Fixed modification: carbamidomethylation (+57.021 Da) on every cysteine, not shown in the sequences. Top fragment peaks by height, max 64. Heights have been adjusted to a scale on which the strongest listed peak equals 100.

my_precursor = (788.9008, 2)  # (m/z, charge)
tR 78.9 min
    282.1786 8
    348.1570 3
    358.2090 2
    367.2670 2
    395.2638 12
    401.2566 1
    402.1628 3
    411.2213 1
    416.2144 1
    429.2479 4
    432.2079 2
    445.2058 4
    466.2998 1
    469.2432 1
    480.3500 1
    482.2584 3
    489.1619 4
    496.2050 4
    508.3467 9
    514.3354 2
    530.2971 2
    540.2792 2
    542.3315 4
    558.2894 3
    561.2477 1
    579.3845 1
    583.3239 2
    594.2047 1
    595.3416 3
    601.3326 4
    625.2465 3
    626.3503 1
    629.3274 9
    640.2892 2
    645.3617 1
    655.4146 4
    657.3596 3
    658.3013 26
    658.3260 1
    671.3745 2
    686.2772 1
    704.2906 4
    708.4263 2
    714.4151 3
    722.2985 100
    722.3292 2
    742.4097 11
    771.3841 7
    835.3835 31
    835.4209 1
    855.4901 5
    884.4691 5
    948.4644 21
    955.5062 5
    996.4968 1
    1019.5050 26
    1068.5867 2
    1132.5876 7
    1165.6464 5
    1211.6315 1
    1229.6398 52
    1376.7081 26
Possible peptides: {"AEFPLALIPEM[+15.9949]DSK": "secure"}
Calculated monoisotopic mass: 1575.7854 Da
Mass error: +1.0 ppm
Share of listed intensity explained: 89%
Cleavages seen: 9 of 13
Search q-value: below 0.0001
Neutral mass: 1575.787 Da
Stretches of unproven order: A1-E2, M11-K14
Peaks accounted for:
| m/z | ion |
|---|---|
| 496.21 | y4 |
| 625.25 | y5 |
| 722.30 | y6 |
| 835.38 | y7 |
| 948.46 | y8 |
| 1019.51 | y9 |
| 1132.59 | y10 |
| 1229.64 | y11 |
| 1376.71 | y12 |
| 348.16 | b3 |
| 445.21 | b4 |
| 558.29 | b5 |
| 629.33 | b6 |
| 742.41 | b7 |
| 855.49 | b8 |
| 432.21 | y4-CH4SO |
| 561.25 | y5-CH4SO |
| 658.30 | y6-CH4SO |
| 704.29 | y6-H2O |
| 771.38 | y7-CH4SO |
| 884.47 | y8-CH4SO |
| 955.51 | y9-CH4SO |
| 1068.59 | y10-CH4SO |
| 1165.65 | y11-CH4SO |
| 1211.63 | y11-H2O |
| 540.28 | b5-H2O |
| 530.30 | a5 |
| 601.33 | a6 |
| 714.42 | a7 |
| 282.18 | internal PLA |
| 358.21 | internal FPL |
| 395.26 | internal PLAL |
| 429.25 | internal FPLA |
| 489.16 | internal PEM[+15.9949]D |
| 508.35 | internal PLALI |

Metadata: The protease used was trypsin. Source instrument: timsTOF Pro.